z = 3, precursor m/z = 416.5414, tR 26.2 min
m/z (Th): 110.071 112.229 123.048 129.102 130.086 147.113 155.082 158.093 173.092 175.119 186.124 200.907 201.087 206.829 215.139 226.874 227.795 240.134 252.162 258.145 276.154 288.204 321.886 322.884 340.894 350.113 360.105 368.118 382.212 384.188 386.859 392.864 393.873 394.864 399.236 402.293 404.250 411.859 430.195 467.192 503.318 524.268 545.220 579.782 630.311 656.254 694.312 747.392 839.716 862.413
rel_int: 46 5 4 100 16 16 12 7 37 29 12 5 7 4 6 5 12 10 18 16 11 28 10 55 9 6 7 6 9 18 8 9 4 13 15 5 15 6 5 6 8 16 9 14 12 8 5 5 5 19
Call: AEGKDEDVKEK, probability 0.99
Formula: C51H86N14O22; Bond coverage: 8 of 10; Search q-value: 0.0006; Protein match: Pre-mRNA cleavage complex 2 protein Pcf11 (Pcf11, G3X9Z4); Organism: Mus musculus; Measured neutral mass: 1246.602 Da; Stretches of unproven order: G3-K4, E6-D7
Identified fragments: y1 147.113; y2 276.154; y3 404.250; y4 503.318; y4++ 252.162; y6 747.392; y7 862.413; y9++ 524.268; y10+++ 392.864; b2 201.087; y1-H2O 129.102; y1-NH3 130.086; y2-H2O 258.145; y10-H2O++ 579.782; a2 173.092; int(DED) 360.105; int(EGKD) 430.195

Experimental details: Material from Mus musculus was analysed. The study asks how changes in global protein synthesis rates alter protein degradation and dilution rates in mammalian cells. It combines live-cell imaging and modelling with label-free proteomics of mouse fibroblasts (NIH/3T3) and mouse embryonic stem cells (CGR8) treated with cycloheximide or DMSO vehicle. Proteins were proteolysed with trypsin. Spectra were acquired by HCD fragmentation; the instrument was Orbitrap Exploris 480.